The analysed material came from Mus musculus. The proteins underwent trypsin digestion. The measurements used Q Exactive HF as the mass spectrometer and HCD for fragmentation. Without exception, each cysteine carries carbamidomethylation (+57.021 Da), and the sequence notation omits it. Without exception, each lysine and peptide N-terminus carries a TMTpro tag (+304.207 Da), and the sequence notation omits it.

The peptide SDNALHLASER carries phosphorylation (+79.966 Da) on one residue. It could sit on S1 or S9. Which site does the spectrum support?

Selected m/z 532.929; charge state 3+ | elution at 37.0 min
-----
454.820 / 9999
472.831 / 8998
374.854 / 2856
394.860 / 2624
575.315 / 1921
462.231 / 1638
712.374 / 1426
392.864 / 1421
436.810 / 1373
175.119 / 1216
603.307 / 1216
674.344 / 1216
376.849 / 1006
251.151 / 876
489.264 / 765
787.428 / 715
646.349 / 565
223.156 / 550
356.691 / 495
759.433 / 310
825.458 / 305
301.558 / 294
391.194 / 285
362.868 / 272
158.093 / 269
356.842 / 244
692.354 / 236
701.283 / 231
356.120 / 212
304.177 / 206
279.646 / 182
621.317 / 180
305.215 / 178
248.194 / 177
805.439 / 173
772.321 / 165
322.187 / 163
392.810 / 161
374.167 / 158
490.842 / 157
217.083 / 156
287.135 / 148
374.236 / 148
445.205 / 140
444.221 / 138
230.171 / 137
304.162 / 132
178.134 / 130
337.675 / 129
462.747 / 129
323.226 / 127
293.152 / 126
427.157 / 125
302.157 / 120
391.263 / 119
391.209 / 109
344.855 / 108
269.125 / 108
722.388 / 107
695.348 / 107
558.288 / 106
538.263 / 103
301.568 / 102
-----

S[Phospho]DNALHLASER, modified at S1. Judged by y4+ at 462.231, y5+ at 575.315 and y6+ at 712.374, the fit is to S1 and not to S9.

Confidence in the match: near certain
Fragment annotation: 158.093 is y1-NH3+, 175.119 is y1+, 279.646 is y5-NH3++, 287.135 is y2-NH3+, 304.162 is y2+, 305.215 is intact tag, 322.187 is int ALH, 356.691 is y6++, 374.167 is y3-NH3+, 391.194 is y3+, 444.221 is a1+, 445.205 is y4-NH3+, 462.231 is y4+, 462.747 is b6-H3PO4++, 489.264 is b2-H3PO4+, 558.288 is y5-NH3+, 575.315 is y5+, 603.307 is b3-H3PO4+, 674.344 is b4-H3PO4+, 695.348 is y6-NH3+, 701.283 is b3+, 712.374 is y6+, 772.321 is b4+, 787.428 is b5-H3PO4+, 825.458 is y7+